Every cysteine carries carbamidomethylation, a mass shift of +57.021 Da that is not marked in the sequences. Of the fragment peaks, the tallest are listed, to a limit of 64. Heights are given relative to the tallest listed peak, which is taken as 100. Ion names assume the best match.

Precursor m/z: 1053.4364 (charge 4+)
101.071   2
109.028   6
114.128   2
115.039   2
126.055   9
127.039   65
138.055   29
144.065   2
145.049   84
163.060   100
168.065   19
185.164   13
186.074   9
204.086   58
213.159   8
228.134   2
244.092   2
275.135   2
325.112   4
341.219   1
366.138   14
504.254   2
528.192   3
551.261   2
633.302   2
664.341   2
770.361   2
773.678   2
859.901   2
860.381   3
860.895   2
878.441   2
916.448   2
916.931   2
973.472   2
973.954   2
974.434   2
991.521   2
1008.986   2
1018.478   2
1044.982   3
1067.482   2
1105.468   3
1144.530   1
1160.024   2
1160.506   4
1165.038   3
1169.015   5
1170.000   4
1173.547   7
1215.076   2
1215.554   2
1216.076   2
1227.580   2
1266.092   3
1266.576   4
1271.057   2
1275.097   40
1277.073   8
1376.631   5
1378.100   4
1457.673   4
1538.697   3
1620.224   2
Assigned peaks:
- 504.254: y4
- 633.302: y5
- 770.361: y6
- 1018.478: y8
- 1067.482: y17^2
- 213.159: b2
- 341.219: b3
- 185.164: a2
- 138.055: HexNAc fragment
- 144.065: HexNAc fragment
- 168.065: HexNAc-2H2O
- 186.074: HexNAc-H2O
- 204.086: HexNAc
- 366.138: HexHexNAc
- 528.192: Hex2HexNAc
- 1173.547: Y0^2
- 1275.097: Y1^2
- 1376.631: Y2^2
- 1457.673: Y3^2
- 1538.697: Y4^2
- 101.071: imm Q
Proposed peptides:
#1 IVQDFTEYAN[+1864.6342]FTFHEYGHK | 0.90
Modifications: an N-glycan of composition HexNAc2Hex9 on N10; Calculated monoisotopic mass: 4209.7095 Da; Precursor error: +1.7 ppm; Bonds covered: 6 of 18; Measured neutral mass: 4209.716 Da; Order not shown by the fragments: I1-V2, D4-F11, T12-F13, Y16-K19

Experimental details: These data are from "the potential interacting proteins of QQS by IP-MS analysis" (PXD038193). Sample source (organism): Arabidopsis thaliana. Sample conditions: material: anthers; time: flower stage 12-15; genotype: wild type; extract: anti-GFP immunoprecipitation. Proteins were digested with trypsin. Instrument and fragmentation method: LTQ, HCD.